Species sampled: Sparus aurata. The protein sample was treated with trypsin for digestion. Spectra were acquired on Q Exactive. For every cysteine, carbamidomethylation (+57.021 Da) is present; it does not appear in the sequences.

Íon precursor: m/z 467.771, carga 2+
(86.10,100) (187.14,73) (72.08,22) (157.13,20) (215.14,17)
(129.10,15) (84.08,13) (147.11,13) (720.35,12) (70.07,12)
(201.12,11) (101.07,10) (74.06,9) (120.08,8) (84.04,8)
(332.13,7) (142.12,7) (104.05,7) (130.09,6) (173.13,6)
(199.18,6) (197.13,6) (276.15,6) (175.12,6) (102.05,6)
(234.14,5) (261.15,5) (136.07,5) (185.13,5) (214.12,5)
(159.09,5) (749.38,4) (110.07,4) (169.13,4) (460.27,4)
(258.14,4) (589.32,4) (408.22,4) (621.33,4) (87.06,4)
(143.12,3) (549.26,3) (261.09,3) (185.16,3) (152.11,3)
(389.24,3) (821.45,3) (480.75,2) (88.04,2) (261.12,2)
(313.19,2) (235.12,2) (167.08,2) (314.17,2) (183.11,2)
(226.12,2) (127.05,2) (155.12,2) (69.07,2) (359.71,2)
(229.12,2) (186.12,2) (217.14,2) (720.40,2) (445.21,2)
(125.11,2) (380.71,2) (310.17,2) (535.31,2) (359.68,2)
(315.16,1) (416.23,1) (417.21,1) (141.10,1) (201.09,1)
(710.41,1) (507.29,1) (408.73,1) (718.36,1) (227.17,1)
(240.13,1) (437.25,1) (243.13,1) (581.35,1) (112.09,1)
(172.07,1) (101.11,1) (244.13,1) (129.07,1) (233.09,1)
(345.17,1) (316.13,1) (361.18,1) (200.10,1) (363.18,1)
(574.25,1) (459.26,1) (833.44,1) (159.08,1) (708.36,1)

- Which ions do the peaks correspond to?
  147.11 -> y1+; 261.15 -> y2+; 408.22 -> y3+; 507.29 -> y4+; 621.33 -> y5+; 720.40 -> y6+; 821.45 -> y7+; 215.14 -> b2+; 129.10 -> y1-H2O+; 130.09 -> y1-NH3+; 244.13 -> y2-NH3+; 197.13 -> b2-H2O+; 187.14 -> a2+; 459.26 -> precursor-NH3++; 173.13 -> int(TV-CO); 183.11 -> int(TV-H2O); 186.12 -> int(VN-CO); 201.12 -> int(TV); 214.12 -> int(VN); 313.19 -> int(VNV); 315.16 -> int(TVN); 361.18 -> int(NVF); 72.08 -> V immonium; 74.06 -> T immonium; 84.08 -> K-NH3 immonium; 86.10 -> L/I immonium; 87.06 -> N immonium; 101.11 -> K immonium; 120.08 -> F immonium

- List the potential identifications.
  LTVNVFNK [firm, 99%]
Probably co-isolated: TLMEALEK [z=2] - 276.15 -> y2+; 389.24 -> y3+; 460.27 -> y4+; 589.32 -> y5+; 720.35 -> y6+; 833.44 -> y7+